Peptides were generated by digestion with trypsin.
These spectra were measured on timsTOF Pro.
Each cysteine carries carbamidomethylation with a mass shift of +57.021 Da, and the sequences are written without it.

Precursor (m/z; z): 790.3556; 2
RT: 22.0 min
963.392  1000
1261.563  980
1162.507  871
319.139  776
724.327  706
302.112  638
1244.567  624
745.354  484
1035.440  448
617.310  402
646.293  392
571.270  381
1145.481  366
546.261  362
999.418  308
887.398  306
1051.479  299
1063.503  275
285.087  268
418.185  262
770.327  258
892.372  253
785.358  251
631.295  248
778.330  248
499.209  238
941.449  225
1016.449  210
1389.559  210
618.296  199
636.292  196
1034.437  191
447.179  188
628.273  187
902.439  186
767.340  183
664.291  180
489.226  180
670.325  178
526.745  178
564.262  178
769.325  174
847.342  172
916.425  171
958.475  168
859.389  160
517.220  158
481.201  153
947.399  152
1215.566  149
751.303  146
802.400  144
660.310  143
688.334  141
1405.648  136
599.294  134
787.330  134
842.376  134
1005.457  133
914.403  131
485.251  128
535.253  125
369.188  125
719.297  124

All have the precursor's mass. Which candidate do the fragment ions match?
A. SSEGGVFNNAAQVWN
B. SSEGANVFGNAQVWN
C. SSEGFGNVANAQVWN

A.

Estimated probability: 99%
Fragment annotation: 302.112 y2-NH3, 319.139 y2, 485.251 int. AQVW, 489.226 a6, 499.209 b6-H2O, 517.220 b6, 546.261 y4, 617.310 y5, 636.292 a7, 646.293 b7-H2O, 664.291 b7, 688.334 y6, 778.330 b8, 785.358 y7-NH3, 802.400 y7, 892.372 b9, 916.425 y8, 1016.449 b11-H2O, 1034.437 b11, 1063.503 y9, 1145.481 b12-NH3, 1162.507 b12, 1244.567 b13-NH3, 1261.563 b13, 1405.648 y13